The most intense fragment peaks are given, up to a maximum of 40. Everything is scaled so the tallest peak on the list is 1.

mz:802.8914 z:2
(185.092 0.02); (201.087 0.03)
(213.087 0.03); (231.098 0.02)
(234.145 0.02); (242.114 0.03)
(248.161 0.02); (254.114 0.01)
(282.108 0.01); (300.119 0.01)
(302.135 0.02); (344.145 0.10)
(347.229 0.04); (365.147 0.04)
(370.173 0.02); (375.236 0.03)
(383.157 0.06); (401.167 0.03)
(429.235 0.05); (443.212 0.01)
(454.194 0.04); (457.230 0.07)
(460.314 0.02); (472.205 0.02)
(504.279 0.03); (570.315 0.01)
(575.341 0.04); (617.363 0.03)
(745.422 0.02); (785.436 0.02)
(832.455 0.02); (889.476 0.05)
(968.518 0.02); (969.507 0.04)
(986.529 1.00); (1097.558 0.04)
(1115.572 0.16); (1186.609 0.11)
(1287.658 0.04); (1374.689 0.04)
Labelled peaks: 201.087 = int. AE, 213.087 = b2-18, 231.098 = b2, 242.114 = int. PGS, 300.119 = b3-18, 302.135 = int. TAE, 370.173 = int. PGSQ, 375.236 = y3, 401.167 = b4-18, 472.205 = b5-18, 504.279 = y4, 617.363 = y5, 745.422 = y6, 832.455 = y7, 889.476 = y8, 968.518 = y9-18, 969.507 = y9-17, 986.529 = y9, 1097.558 = y10-18, 1115.572 = y10, 1186.609 = y11, 1287.658 = y12, 1374.689 = y13
Top candidate: ETSTAEPGSQIESLR, 99%
Calculated monoisotopic mass: 1603.7689 Da
Matched intensity: 75%
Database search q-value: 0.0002
Protein: Probable metalloreductase AIM14 (AIM14, P53109)
Position in protein: 325-339
Taxon: Saccharomyces cerevisiae
Residues the ladder does not order: E1-T2, S13-R15

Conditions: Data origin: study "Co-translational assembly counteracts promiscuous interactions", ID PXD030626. Organism of origin: Saccharomyces cerevisiae. Recorded for this sample: material: affinity pull-down eluate. Proteins were cut into peptides with trypsin. The instrument was Orbitrap Fusion Lumos. Fragments with a clear isotope pattern were recalculated as singly charged ions.